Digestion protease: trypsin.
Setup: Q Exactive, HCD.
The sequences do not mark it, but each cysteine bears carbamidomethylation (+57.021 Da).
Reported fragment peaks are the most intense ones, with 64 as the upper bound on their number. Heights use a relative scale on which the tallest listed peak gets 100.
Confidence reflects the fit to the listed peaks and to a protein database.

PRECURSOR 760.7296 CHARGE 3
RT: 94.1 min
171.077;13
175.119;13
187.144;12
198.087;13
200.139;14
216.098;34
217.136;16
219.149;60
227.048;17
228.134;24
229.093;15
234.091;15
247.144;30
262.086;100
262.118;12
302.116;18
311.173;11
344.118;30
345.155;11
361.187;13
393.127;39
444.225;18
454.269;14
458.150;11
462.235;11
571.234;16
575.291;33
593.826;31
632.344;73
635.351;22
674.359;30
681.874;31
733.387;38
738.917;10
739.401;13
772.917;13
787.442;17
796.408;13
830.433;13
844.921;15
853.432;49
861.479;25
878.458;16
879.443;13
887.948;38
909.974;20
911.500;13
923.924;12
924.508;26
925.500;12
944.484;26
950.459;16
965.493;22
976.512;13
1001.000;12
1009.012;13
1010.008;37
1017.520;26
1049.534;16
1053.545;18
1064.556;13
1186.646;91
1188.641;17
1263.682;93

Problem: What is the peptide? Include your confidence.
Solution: VFNTINNDVPLEHLVSQGQR, 99%

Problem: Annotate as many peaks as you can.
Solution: 175.119 [y1], 575.291 [y5], 674.359 [y6], 787.442 [y7], 924.508 [y8], 1053.545 [y9], 1263.682 [y11], 632.344 [y11++], 681.874 [y12++], 796.408 [y14++], 853.432 [y15++], 909.974 [y16++], 247.144 [b2], 361.187 [b3], 462.235 [b4], 1009.012 [y18-NH3++], 444.225 [b4-H2O], 219.149 [a2], 198.087 [internal-NT-H2O], 200.139 [internal-IN-CO], 216.098 [internal-NT], 228.134 [internal-IN], 229.093 [internal-NN], 262.118 [internal-FN], 344.118 [internal-NND]

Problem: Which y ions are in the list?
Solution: y1, y5, y6, y7, y8, y9, y11, y12, y14, y15 and y16.

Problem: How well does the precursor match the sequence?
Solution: The expected m/z is 760.7292, making the error +0.5 ppm.

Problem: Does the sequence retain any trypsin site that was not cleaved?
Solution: Missed sites: 0.